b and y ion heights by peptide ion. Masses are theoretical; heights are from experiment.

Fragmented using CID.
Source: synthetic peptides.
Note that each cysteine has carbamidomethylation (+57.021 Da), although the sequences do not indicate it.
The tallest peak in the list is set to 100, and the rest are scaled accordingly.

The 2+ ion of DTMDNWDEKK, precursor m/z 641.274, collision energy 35
[217.082]=9 b2, [275.208]=12 y2, [348.122]=3 b3, [404.250]=11 y3, [410.203]=8 y6 2+
[463.149]=14 b4, [467.717]=5 y7 2+, [519.277]=14 y4, [533.237]=51 y8 2+, [568.222]=1 b9 2+
[577.192]=6 b5, [583.761]=100 y9 2+, [705.357]=13 y5, [763.272]=8 b6, [819.400]=63 y6
[878.299]=8 b7, [934.427]=46 y7, [1007.341]=12 b8, [1065.467]=23 y8, [1135.436]=4 b9
[1166.515]=1 y9

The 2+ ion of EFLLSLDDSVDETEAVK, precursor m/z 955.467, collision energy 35
[277.118]=2 b2, [317.218]=3 y3, [390.202]=11 b3, [445.727]=1 y8 2+, [446.261]=6 y4
[489.243]=1 y9 2+, [503.286]=8 b4, [546.756]=1 y10 2+, [547.309]=11 y5, [590.318]=5 b5
[604.270]=1 y11 2+, [660.812]=1 y12 2+, [676.351]=10 y6, [703.403]=8 b6, [704.328]=2 y13 2+
[760.870]=10 y14 2+, [791.378]=46 y7, [817.412]=14 y15 2+, [818.429]=10 b7, [890.447]=15 y8
[890.946]=15 y16 2+, [933.456]=11 b8, [977.479]=24 y9, [1020.488]=4 b9, [1092.505]=30 y10
[1119.557]=5 b10, [1207.532]=88 y11, [1234.584]=6 b11, [1320.617]=44 y12, [1363.626]=7 b12
[1407.649]=100 y13, [1464.674]=3 b13, [1520.733]=23 y14, [1593.717]=4 b14, [1633.817]=2 y15
[1664.754]=5 b15, [1763.822]=14 b16, [1780.885]=1 y16

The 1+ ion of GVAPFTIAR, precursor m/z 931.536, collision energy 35
[325.187]=8 b4, [359.240]=15 y3, [460.288]=22 y4, [472.255]=15 b5, [573.303]=30 b6
[607.356]=8 y5, [686.387]=45 b7, [704.409]=100 y6, [757.424]=20 b8, [775.446]=27 y7
[874.515]=5 y8

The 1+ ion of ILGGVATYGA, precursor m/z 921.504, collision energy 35
[284.197]=1 b3, [310.140]=2 y3, [341.218]=1 b4, [411.187]=2 y4, [440.287]=7 b5
[482.225]=14 y5, [511.324]=23 b6, [581.293]=2 y6, [612.372]=25 b7, [638.314]=3 y7
[695.336]=30 y8, [775.435]=100 b8, [808.420]=2 y9, [832.456]=48 b9